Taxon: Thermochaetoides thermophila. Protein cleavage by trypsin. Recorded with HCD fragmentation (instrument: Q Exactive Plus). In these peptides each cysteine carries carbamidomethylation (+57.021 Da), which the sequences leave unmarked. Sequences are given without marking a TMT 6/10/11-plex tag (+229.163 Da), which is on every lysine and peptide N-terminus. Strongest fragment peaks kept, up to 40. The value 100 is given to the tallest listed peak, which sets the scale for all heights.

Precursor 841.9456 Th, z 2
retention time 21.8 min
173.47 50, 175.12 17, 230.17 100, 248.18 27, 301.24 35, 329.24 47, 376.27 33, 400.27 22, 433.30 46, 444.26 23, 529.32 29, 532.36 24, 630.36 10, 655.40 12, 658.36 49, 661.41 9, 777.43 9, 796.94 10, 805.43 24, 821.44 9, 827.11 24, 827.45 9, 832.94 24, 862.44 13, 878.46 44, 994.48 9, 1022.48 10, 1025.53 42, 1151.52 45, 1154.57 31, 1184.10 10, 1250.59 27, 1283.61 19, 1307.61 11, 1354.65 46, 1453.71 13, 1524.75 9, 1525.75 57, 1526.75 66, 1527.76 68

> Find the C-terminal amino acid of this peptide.
Lysine (K).

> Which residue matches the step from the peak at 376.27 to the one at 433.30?
They sit 57.03 apart, and that matches glycine (G) (residue mass 57.02).

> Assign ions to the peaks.
cleaved tag 230.17, b4+ 658.36, b1+ 329.24, y2+ 433.30, y10+ 1354.65, b8+ 1151.52, y6+ 878.46, y7+ 1025.53, a1+ 301.24, y1+ 376.27, y8+ 1154.57, b3+ 529.32, b9+ 1250.59, y3+ 532.36, precursor-H2O++ 832.94, b5+ 805.43, b2+ 400.27, y9+ 1283.61, b6+ 862.44, b10+ 1307.61, a4+ 630.36, b7+ 1022.48, y5+ 821.44, a7+ 994.48, y4+ 661.41, a5+ 777.43

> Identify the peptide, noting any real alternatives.
- VAEEFGCEVGK - 99%

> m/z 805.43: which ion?
m/z 805.43 corresponds to b5+, i.e. the first 5 residues (VAEEF), charge 1+.

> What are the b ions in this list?
b1, b2, b3, b4, b5, b6, b7, b8, b9 and b10.

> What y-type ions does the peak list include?
y1, y2, y3, y4, y5, y6, y7, y8, y9 and y10.